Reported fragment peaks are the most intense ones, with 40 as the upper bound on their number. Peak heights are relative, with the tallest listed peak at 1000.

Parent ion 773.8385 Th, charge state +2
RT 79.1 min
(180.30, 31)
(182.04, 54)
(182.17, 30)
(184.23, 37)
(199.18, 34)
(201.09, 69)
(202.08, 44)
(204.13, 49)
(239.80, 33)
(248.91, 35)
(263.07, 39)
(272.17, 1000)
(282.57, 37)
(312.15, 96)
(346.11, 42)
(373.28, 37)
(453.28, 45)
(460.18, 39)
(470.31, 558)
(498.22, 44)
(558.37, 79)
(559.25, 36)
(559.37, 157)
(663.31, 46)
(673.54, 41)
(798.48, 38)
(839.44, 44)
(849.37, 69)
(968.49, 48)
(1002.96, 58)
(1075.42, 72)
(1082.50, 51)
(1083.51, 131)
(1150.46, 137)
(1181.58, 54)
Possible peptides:
- AEPVDGEADEFDPR (good)
Modified residues: none
Molecular formula: C65H95N17O27
Bond coverage: 5 of 13
Protein's organism: Chlorobaculum tepidum
Measured neutral mass: 1545.662 Da
Peak assignments:
  272.17 y2
  1150.46 y10
  312.15 int(PVD)
  849.37 y7
  201.09 b2
  663.31 y5
  498.22 int(PVDGE)

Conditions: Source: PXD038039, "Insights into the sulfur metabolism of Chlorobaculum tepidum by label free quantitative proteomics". Sample origin: Chlorobaculum tepidum TLS. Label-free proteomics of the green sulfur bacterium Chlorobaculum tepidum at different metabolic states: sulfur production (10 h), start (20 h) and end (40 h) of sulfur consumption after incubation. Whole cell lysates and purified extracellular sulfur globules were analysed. Sample details: material: whole cell lysate; time: 40 hours post incubation. Digestion: trypsin. Dissociation method: HCD.